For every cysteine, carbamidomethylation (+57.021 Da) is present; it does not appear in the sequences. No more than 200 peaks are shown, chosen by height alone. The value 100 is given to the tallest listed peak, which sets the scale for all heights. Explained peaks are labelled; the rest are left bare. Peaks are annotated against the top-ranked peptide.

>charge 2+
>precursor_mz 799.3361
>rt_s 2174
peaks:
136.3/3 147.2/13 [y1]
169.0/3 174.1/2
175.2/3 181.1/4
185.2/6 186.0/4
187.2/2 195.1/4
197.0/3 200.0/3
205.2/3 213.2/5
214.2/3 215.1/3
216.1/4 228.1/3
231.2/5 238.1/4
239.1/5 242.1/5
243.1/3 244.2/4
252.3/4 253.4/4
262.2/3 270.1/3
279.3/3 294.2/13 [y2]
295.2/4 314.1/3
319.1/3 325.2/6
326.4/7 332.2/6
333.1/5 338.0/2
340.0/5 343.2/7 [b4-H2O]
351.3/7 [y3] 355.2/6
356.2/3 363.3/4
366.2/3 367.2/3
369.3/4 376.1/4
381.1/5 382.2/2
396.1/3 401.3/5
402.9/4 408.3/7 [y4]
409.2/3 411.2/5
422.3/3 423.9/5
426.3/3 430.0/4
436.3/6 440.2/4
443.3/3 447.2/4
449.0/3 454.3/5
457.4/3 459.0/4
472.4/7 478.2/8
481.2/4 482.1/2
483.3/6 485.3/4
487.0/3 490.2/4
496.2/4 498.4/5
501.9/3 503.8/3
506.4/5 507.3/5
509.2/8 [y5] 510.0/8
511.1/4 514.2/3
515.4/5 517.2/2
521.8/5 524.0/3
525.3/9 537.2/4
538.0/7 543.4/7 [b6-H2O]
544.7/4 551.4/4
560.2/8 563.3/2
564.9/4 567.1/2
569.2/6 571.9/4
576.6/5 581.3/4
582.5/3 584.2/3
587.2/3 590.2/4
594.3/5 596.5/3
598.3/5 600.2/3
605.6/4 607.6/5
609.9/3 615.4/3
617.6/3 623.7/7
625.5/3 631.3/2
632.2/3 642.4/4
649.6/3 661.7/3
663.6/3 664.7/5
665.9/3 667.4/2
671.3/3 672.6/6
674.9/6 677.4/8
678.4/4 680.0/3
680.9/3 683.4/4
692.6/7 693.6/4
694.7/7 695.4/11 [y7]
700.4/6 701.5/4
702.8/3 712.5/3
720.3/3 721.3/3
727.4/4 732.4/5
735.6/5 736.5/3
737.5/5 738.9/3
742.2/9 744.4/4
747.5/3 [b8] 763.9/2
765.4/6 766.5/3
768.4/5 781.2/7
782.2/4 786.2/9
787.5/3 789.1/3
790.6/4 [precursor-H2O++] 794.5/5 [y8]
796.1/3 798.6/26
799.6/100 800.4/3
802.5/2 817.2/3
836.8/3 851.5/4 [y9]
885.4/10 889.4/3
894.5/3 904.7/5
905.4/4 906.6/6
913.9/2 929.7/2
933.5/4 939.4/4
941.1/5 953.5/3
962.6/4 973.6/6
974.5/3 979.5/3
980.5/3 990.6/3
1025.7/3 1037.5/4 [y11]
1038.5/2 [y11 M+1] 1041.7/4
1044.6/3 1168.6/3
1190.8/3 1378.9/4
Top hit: SATTEAGEGVADTGGM(ox)Q
Assignment confidence: confident, 99%
Alternatives: none in contention
Modified residues: oxidation on M16
Chemical formula: C61H100N18O30S
Precursor error: +0.2 ppm
Backbone bonds with an ion: 9 of 16
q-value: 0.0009
Protein match: Small ribosomal subunit protein uS5 (rpsE, Q9RSL1)
Location: 180-196
Observed mass: 1596.658 Da

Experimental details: The proteins had been digested by trypsin. The fragmentation method was HCD. Expect fragment mass errors of up to 0.5 m/z.